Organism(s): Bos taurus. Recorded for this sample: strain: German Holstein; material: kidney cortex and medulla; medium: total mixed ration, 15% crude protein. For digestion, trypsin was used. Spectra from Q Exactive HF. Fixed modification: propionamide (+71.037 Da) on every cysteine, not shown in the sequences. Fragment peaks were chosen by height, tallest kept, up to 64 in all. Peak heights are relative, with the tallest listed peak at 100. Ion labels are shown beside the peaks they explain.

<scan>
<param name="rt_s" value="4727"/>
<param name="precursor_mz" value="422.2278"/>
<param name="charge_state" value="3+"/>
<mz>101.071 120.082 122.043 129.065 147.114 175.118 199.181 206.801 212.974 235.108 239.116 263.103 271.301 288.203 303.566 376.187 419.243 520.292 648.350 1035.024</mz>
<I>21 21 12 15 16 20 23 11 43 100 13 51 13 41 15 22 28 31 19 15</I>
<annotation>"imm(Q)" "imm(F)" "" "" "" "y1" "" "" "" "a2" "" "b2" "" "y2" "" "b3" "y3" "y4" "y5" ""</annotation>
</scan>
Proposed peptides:
1. DFLLQQTMLR: 99%
Chemical formula: C56H93N15O16S; Error: -2.3 ppm; Matched intensity: 67%; Bond coverage: 7 of 9; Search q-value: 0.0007